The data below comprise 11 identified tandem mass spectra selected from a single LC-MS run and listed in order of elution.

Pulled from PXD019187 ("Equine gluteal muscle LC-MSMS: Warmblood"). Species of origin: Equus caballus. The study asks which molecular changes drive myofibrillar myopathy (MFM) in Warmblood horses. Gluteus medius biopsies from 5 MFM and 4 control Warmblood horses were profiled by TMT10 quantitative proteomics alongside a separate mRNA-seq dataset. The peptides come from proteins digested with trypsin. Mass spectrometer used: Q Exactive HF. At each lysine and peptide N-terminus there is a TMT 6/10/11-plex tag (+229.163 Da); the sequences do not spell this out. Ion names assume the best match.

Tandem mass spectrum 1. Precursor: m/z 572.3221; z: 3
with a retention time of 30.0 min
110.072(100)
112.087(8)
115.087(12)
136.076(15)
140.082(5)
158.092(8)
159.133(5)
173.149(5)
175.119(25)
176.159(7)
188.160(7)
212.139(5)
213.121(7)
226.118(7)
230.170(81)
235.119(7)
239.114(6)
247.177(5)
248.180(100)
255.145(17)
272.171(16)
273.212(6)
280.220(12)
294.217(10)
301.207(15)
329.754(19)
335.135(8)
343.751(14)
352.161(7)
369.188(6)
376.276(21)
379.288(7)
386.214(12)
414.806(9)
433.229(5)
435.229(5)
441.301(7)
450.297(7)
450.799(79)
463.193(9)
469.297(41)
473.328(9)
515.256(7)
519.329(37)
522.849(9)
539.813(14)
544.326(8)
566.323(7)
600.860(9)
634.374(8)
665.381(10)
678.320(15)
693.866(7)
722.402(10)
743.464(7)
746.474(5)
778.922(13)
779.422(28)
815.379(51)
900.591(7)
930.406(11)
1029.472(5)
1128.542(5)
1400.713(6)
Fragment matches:
m/z 110.07: immonium H
m/z 112.09: immonium R-NH3
m/z 136.08: immonium Y
m/z 158.09: y1-NH3
m/z 175.12: y1
m/z 230.17: cleaved tag
m/z 255.15: y2-NH3
m/z 272.17: y2
m/z 294.22: b1^2+
m/z 343.75: b2^2+
m/z 352.16: int VDH
m/z 369.19: y3-NH3
m/z 386.21: y3
m/z 450.80: b4^2+
m/z 515.26: y4
m/z 519.33: b5^2+
m/z 566.32: parent-H2O^3+
m/z 600.86: b6^2+
m/z 665.38: b7^2+
m/z 678.32: y5
m/z 722.40: b8^2+
m/z 815.38: y6
m/z 900.59: b4
m/z 930.41: y7
m/z 1029.47: y8
m/z 1128.54: y9
Best candidate: KVVDHYENPR (prob. 99%)
Calculated monoisotopic mass: 1713.9568 Da
Residues the ladder does not order: none

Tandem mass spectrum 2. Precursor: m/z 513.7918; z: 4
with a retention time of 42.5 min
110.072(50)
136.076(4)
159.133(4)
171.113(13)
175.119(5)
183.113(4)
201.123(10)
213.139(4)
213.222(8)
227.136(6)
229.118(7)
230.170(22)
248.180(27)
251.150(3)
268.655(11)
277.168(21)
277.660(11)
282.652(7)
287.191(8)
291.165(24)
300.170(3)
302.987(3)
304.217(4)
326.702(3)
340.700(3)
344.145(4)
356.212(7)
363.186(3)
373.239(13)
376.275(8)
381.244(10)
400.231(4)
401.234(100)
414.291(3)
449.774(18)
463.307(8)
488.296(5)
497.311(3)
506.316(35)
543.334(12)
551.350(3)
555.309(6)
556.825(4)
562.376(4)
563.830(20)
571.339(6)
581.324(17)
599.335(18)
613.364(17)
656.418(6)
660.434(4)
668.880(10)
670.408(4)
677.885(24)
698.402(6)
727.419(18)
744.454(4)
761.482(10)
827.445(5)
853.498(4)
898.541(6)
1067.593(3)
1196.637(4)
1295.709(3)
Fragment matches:
m/z 110.07: immonium H
m/z 175.12: y1
m/z 183.11: int TV-H2O
m/z 201.12: int TV
m/z 229.12: int VE
m/z 230.17: cleaved tag
m/z 251.15: int LH
m/z 287.19: b1
m/z 344.15: int EVD
m/z 373.24: a2
m/z 381.24: y5^2+
m/z 401.23: b2
m/z 449.77: y6^2+
m/z 497.31: y7-H2O^2+
m/z 506.32: y7^2+
m/z 563.83: y8^2+
m/z 571.34: a4
m/z 581.32: b4-H2O
m/z 599.34: b4
m/z 613.36: y9^2+
m/z 660.43: y4
m/z 668.88: y10-H2O^2+
m/z 670.41: a5
m/z 677.89: y10^2+
m/z 698.40: b5
m/z 727.42: y11^2+
m/z 744.45: y5-NH3
m/z 761.48: y5
m/z 827.45: b6
m/z 898.54: y6
Best candidate: GNPTVEVDLHTAKGR (prob. 99%)
Calculated monoisotopic mass: 2051.1529 Da
From protein: Beta-enolase (ENO3, F7C959)
Protein's organism: Equus caballus
Residues the ladder does not order: P3-T4, A12-G14

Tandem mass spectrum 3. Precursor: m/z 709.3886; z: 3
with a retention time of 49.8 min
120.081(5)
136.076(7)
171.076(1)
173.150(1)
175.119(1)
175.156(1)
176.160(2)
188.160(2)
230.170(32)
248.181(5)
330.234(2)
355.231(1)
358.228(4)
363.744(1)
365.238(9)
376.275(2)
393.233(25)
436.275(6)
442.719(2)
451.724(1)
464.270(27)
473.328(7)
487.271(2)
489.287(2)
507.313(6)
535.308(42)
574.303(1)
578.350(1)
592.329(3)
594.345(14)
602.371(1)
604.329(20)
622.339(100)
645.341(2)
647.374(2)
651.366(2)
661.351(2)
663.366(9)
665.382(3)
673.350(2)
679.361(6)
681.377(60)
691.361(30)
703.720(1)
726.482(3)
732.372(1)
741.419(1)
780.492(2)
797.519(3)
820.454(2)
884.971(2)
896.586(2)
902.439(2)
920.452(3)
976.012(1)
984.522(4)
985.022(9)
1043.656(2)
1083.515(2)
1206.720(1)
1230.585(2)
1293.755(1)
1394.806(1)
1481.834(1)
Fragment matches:
m/z 120.08: immonium F
m/z 136.08: immonium Y
m/z 230.17: cleaved tag
m/z 330.23: a1
m/z 355.23: y4-NH3^2+
m/z 358.23: b1
m/z 363.74: y4^2+
m/z 376.28: y1
m/z 473.33: y2
m/z 487.27: b2
m/z 574.30: b3
m/z 645.34: b4
m/z 647.37: y9^2+
m/z 703.72: parent-NH3^3+
m/z 726.48: y4
m/z 732.37: b5
m/z 741.42: y11^2+
m/z 780.49: y5-NH3
m/z 797.52: y5
m/z 820.45: y13^2+
m/z 884.97: y14^2+
m/z 896.59: y6
m/z 902.44: b7-H2O
m/z 920.45: b7
m/z 1043.66: y7
m/z 1083.52: b8
m/z 1206.72: y8
m/z 1230.59: b9
m/z 1293.76: y9
m/z 1394.81: y10
m/z 1481.83: y11
Best candidate: QESASTSYFVAPRPK (prob. 90%)
Calculated monoisotopic mass: 2125.1573 Da
From protein: Synaptopodin-2 (SYNPO2, F6QCJ5)
Protein's organism: Equus caballus
Residues the ladder does not order: P12-R13

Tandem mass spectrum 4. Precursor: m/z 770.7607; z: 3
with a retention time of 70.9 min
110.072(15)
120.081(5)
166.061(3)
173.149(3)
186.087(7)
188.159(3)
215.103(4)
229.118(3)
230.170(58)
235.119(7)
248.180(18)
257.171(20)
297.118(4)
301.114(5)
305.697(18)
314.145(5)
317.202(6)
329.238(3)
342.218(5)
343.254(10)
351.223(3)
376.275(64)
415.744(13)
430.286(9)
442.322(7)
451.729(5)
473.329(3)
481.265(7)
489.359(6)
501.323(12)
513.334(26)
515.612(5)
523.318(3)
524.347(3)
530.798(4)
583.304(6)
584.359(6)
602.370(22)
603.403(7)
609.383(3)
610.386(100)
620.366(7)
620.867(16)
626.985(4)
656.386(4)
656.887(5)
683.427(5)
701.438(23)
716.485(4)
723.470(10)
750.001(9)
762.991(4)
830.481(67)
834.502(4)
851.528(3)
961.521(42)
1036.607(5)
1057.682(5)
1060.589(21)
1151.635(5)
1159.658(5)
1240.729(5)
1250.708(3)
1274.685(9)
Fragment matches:
m/z 110.07: immonium H
m/z 186.09: int GQ
m/z 215.10: int VD
m/z 229.12: int VE
m/z 230.17: cleaved tag
m/z 235.12: int PH
m/z 257.17: y2^2+
m/z 301.11: int DGQ
m/z 305.70: y3^2+
m/z 314.15: int GQQ
m/z 317.20: b1
m/z 376.28: y1
m/z 430.29: b2
m/z 473.33: a3
m/z 501.32: b3
m/z 513.33: y2
m/z 584.36: b4-H2O
m/z 602.37: b4
m/z 610.39: y3
m/z 683.43: b5-H2O
m/z 701.44: b5
m/z 723.47: y4
m/z 830.48: b6
m/z 834.50: y5-NH3
m/z 851.53: y5
m/z 961.52: b7
m/z 1036.61: y7
m/z 1060.59: b8
m/z 1151.64: y8
m/z 1159.66: b9
m/z 1250.71: y9
m/z 1274.69: b10
Best candidate: SIATVEMVVDGQQLPHK (prob. 99%)
Calculated monoisotopic mass: 2309.2819 Da
From protein: Titin (TTN, A0A5F5PKC5)
Protein's organism: Equus caballus
Residues the ladder does not order: G11-Q12

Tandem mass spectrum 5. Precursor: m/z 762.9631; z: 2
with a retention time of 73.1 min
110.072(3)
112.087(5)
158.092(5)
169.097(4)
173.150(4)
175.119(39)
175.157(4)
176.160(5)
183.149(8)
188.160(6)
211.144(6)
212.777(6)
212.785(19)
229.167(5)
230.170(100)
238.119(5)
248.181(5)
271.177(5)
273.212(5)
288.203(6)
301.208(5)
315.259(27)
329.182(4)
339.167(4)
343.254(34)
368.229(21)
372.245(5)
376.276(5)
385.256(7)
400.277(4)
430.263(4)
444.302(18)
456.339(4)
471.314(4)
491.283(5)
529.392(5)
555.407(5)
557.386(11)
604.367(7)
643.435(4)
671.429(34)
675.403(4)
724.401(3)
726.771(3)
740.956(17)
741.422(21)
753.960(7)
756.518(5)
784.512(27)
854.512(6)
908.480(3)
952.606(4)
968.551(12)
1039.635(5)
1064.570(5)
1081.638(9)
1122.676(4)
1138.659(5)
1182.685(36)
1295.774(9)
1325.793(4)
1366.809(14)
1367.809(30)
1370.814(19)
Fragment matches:
m/z 112.09: immonium R-NH3
m/z 158.09: y1-NH3
m/z 169.10: int PA
m/z 175.12: y1
m/z 183.15: int LP-CO
m/z 211.14: int LP
m/z 230.17: cleaved tag
m/z 271.18: y2-NH3
m/z 288.20: y2
m/z 315.26: a1
m/z 329.18: int TLN
m/z 343.25: b1
m/z 368.23: y3-NH3
m/z 385.26: y3
m/z 444.30: b2
m/z 529.39: a3
m/z 557.39: b3
m/z 643.44: a4
m/z 671.43: b4
m/z 724.40: y7-NH3
m/z 741.42: y7
m/z 753.96: parent-H2O^2+
m/z 756.52: a5
m/z 784.51: b5
m/z 854.51: y8
m/z 952.61: b7
m/z 968.55: y9
m/z 1039.64: b8
m/z 1081.64: y10
m/z 1122.68: b9-H2O
m/z 1182.69: y11
Best candidate: ITLNLPASTPLR (prob. 99%)
Calculated monoisotopic mass: 1523.9238 Da
From protein: Ubiquitin carboxyl-terminal hydrolase 47 (USP47, F6TFK4)
Protein's organism: Equus caballus
Residues the ladder does not order: P6-A7

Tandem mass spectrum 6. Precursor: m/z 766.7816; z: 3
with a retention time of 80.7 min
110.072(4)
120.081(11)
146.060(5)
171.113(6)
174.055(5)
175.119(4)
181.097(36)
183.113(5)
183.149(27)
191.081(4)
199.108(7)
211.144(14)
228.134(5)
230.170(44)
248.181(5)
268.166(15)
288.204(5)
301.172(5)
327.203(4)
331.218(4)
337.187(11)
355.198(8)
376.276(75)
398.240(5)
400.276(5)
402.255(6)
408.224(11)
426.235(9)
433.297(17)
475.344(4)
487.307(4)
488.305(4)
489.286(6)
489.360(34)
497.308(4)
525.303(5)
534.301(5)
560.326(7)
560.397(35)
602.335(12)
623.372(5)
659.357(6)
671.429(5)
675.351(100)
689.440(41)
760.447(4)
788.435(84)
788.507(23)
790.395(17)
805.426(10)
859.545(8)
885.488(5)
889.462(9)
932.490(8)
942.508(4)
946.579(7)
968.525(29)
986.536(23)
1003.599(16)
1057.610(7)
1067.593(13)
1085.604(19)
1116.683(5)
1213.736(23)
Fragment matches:
m/z 171.11: int LG
m/z 181.10: int PT-H2O
m/z 183.15: int LP-CO
m/z 199.11: int PT
m/z 211.14: int LP
m/z 230.17: cleaved tag
m/z 268.17: int PLG
m/z 331.22: b1
m/z 355.20: int PLGS
m/z 376.28: y1
m/z 402.26: b2
m/z 426.24: int PLGSA
m/z 489.29: b3
m/z 489.36: y2
m/z 525.30: int PLGSAV
m/z 560.33: b4
m/z 560.40: y3
m/z 671.43: y4-H2O
m/z 675.35: b5
m/z 689.44: y4
m/z 788.44: b6
m/z 788.51: y5
m/z 859.55: y6
m/z 885.49: b7
m/z 946.58: y7
m/z 968.53: b8-H2O
m/z 986.54: b8
m/z 1003.60: y8
m/z 1057.61: a9
m/z 1067.59: b9-H2O
m/z 1085.60: b9
m/z 1116.68: y9
m/z 1213.74: y10
Best candidate: TASADLPTVPLGSAVEAIK (prob. 99%)
Calculated monoisotopic mass: 2297.3248 Da
Residues the ladder does not order: none

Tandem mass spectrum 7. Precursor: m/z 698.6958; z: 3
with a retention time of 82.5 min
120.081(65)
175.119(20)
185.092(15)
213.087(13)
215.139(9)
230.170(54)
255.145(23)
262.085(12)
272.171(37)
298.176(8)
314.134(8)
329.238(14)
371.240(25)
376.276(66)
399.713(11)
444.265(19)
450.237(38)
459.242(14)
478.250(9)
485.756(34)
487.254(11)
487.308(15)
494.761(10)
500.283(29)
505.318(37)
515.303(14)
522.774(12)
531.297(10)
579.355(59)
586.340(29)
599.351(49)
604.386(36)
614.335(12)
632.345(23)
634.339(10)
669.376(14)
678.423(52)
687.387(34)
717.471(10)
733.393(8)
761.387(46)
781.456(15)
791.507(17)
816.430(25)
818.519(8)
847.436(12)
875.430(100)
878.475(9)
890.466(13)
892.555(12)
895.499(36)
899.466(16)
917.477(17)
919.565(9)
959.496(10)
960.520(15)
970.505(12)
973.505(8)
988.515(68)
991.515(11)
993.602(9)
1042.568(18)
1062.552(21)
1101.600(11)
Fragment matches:
m/z 120.08: immonium F
m/z 175.12: y1
m/z 230.17: cleaved tag
m/z 255.15: y2-NH3
m/z 272.17: y2
m/z 329.24: b1
m/z 371.24: y3
m/z 444.27: b2
m/z 500.28: y4
m/z 531.30: b3
m/z 599.35: y5
m/z 614.34: b4-H2O
m/z 632.35: b4
m/z 733.39: a5
m/z 761.39: b5
m/z 781.46: y7-CH4SO
m/z 847.44: a6
m/z 875.43: b6
m/z 895.50: y8-CH4SO
m/z 959.50: y8
m/z 960.52: a7
m/z 970.51: b7-H2O
m/z 988.52: b7
m/z 1042.57: y9-CH4SO
Best candidate: VDSTENLFNM[Oxidation]VVEVPR (prob. 99%)
Calculated monoisotopic mass: 2093.0666 Da
From protein: inorganic diphosphatase (PPA2, A0A3Q2I8U5)
Protein's organism: Equus caballus
Residues the ladder does not order: N9-V11

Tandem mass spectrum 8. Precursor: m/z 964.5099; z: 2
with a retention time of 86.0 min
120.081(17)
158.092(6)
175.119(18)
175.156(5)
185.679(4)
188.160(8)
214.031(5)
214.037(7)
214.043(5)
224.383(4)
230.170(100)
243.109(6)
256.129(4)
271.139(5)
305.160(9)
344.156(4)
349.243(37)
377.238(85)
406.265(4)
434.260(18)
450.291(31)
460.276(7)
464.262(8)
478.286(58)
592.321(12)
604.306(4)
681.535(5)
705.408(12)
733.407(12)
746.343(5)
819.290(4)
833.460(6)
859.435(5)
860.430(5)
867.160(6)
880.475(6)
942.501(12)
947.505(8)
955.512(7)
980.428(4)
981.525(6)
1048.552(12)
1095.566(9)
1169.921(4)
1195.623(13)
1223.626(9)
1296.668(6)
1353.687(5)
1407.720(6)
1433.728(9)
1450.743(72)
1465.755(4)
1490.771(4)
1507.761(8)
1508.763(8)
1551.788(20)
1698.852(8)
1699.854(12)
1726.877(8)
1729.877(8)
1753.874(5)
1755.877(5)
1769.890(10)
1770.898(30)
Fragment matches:
m/z 120.08: immonium F
m/z 158.09: y1-NH3
m/z 175.12: y1
m/z 230.17: cleaved tag
m/z 243.11: int NQ
m/z 256.13: int TPG
m/z 271.14: int QAA
m/z 305.16: y2-NH3
m/z 344.16: int TNQ
m/z 349.24: a1
m/z 377.24: b1
m/z 450.29: a2
m/z 460.28: b2-H2O
m/z 464.26: y4
m/z 478.29: b2
m/z 592.32: y5
m/z 705.41: y6
m/z 733.41: b5
m/z 833.46: y7
m/z 880.48: b6
m/z 947.51: y8
m/z 955.51: parent-H2O^2+
m/z 981.53: b7
m/z 1048.55: y9
m/z 1095.57: b8
m/z 1195.62: y10
m/z 1223.63: b9
m/z 1296.67: y11
m/z 1353.69: y12
m/z 1433.73: y13-NH3
m/z 1450.74: y13
m/z 1551.79: y14
Best candidate: FTPGTFTNQIQAAFR (prob. 99%)
Calculated monoisotopic mass: 1927.0155 Da
Residues the ladder does not order: A12-F14

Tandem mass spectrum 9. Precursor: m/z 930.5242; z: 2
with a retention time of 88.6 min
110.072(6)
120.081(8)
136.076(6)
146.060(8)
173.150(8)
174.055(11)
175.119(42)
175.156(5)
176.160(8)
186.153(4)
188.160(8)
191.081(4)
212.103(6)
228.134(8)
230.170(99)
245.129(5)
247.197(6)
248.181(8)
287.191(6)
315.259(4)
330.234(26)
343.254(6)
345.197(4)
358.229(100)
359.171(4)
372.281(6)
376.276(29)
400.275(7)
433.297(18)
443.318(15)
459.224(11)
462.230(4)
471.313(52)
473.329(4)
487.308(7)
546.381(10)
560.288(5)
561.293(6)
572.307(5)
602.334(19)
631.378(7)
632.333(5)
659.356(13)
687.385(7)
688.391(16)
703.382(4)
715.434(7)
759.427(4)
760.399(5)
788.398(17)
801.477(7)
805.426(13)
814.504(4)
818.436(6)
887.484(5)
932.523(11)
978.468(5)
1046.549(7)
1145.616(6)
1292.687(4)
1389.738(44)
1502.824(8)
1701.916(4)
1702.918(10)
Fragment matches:
m/z 120.08: immonium F
m/z 175.12: y1
m/z 230.17: cleaved tag
m/z 245.13: int PF
m/z 330.23: a1
m/z 358.23: b1
m/z 443.32: a2
m/z 459.22: int PFVD
m/z 462.23: y4
m/z 471.31: b2
m/z 561.29: y5
m/z 572.31: int PFVDI
m/z 632.33: y6
m/z 715.43: b4
m/z 814.50: b5
m/z 818.44: y8
m/z 1046.55: y10
m/z 1145.62: y11
m/z 1292.69: y12
m/z 1389.74: y13
m/z 1502.82: y14
Best candidate: QLPFVDISVAVATDR (prob. 99%)
Calculated monoisotopic mass: 1859.0356 Da
Residues the ladder does not order: D6-I7, S8-V9, A12-D14

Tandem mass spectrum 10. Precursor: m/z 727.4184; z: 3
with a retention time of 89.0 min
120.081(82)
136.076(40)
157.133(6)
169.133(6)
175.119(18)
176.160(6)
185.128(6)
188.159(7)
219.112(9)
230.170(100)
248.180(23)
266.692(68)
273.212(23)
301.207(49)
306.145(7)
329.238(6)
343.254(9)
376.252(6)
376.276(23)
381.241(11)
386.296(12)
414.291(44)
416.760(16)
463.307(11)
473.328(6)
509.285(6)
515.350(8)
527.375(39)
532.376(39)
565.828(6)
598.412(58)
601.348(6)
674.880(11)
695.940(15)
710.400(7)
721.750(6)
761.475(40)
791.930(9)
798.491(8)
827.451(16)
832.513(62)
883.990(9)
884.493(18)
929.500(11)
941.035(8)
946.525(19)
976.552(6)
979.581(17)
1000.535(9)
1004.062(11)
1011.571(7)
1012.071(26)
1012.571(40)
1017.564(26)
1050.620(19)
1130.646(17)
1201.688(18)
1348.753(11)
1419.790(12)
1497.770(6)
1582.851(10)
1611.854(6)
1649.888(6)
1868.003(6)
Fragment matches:
m/z 120.08: immonium F
m/z 136.08: immonium Y
m/z 157.13: int LA-CO
m/z 175.12: y1
m/z 185.13: int LA
m/z 219.11: int AF
m/z 230.17: cleaved tag
m/z 266.69: y2^2+
m/z 273.21: a1
m/z 301.21: b1
m/z 306.15: int AYA
m/z 386.30: a2
m/z 414.29: b2
m/z 509.29: y7^2+
m/z 515.35: y2-NH3
m/z 527.38: b3
m/z 532.38: y2
m/z 565.83: y8^2+
m/z 598.41: b4
m/z 601.35: y9^2+
m/z 674.88: y10^2+
m/z 710.40: y11^2+
m/z 721.75: parent-NH3^3+
m/z 761.48: b5
m/z 791.93: y12^2+
m/z 827.45: y13^2+
m/z 832.51: b6
m/z 883.99: y14^2+
m/z 884.49: y14^2+ iso1
m/z 929.50: y6-NH3
m/z 946.53: y6
m/z 979.58: b7
m/z 1000.54: y7-NH3
m/z 1017.56: y7
m/z 1050.62: b8
m/z 1130.65: y8
m/z 1201.69: y9
m/z 1348.75: y10
m/z 1419.79: y11
m/z 1582.85: y12
Best candidate: ALLAYAFALAGNQDKR (prob. 99%)
Calculated monoisotopic mass: 2179.2519 Da
From protein: Alpha-2-macroglobulin (A2M, F6RI47)
Protein's organism: Equus caballus
Residues the ladder does not order: G11-D14

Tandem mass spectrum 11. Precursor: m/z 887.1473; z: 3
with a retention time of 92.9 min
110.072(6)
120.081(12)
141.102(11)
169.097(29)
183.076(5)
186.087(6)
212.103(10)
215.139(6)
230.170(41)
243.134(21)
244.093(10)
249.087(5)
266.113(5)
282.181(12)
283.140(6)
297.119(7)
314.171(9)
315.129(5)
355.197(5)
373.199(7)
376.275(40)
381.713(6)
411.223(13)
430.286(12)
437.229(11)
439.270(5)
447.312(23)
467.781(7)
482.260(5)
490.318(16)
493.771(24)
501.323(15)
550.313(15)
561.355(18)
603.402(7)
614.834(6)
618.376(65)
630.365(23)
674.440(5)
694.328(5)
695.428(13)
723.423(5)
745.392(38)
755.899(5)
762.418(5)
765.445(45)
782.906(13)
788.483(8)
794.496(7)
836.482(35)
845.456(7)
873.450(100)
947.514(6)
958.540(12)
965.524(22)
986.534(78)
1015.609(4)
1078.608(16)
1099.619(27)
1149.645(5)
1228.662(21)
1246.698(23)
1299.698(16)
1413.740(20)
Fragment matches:
m/z 120.08: immonium F
m/z 141.10: int PA-CO
m/z 169.10: int PA
m/z 186.09: int AN
m/z 212.10: int NP
m/z 215.14: int TL
m/z 230.17: cleaved tag
m/z 243.13: int LE
m/z 244.09: int DQ
m/z 282.18: int PAL
m/z 283.14: int ANP
m/z 297.12: int EAN-H2O
m/z 314.17: int IEA
m/z 315.13: int EAN
m/z 376.28: y1
m/z 411.22: int PALE
m/z 430.29: y2-NH3
m/z 447.31: y2
m/z 482.26: int PALEA
m/z 501.32: b3
m/z 561.36: y3
m/z 618.38: y4
m/z 630.37: b4
m/z 745.39: b5
m/z 765.45: y5
m/z 836.48: y6
m/z 845.46: a6
m/z 873.45: b6
m/z 947.51: y7-H2O
m/z 958.54: a7
m/z 965.52: y7
m/z 986.53: b7
m/z 1078.61: y8
m/z 1099.62: b8
m/z 1149.65: y9
m/z 1228.66: b9
m/z 1246.70: y10
m/z 1299.70: b10
m/z 1413.74: b11
Best candidate: GTLEDQIIEANPALEAFGNAK (prob. 99%)
Calculated monoisotopic mass: 2658.4270 Da
From protein: Myosin-7 (MYH7, Q8MJU9)
Protein's organism: Equus caballus
Residues the ladder does not order: G1-L3